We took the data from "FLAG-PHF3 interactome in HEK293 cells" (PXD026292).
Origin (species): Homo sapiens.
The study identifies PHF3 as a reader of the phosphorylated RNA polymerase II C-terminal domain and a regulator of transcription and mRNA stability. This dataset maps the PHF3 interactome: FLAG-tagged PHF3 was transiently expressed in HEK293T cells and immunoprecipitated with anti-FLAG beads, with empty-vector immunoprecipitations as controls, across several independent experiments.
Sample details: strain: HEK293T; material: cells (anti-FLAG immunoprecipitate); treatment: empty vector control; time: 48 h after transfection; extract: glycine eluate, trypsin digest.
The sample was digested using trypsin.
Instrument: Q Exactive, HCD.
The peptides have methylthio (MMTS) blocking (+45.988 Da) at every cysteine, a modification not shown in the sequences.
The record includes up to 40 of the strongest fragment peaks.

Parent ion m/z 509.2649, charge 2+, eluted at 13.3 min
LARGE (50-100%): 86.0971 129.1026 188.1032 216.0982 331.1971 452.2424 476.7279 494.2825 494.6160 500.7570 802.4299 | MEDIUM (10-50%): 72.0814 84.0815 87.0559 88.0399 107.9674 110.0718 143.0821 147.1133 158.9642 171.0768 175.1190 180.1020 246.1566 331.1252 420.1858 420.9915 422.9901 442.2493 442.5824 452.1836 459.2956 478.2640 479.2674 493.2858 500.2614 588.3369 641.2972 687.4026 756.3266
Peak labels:
* 147.1133 = y1 +K
* 331.1971 = y3 +PS
* 459.2956 = y4 +K
* 588.3369 = y5 +E
* 687.4026 = y6 +V
* 802.4299 = y7 +D
* 452.2424 = y8++ +T
* 216.0982 = b2 +NT
* 331.1252 = b3 +D
* 129.1026 = y1-H2O
* 87.0559 = a1
* 188.1032 = a2
* 500.2614 = prec-H2O++
* 500.7570 = prec-NH3++
* 72.0814 = Imm-V
* 84.0815 = Imm-K-NH3
* 88.0399 = Imm-D
Match: NTDVEKPSK, near certain
Molecular formula: C42H72N12O17 | Theoretical neutral mass: 1016.5138 Da | Bonds covered: 7 of 8 | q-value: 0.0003 | From protein: Transcription factor E2F7 (E2F7, Q96AV8) | Order taken from the database: P7-S8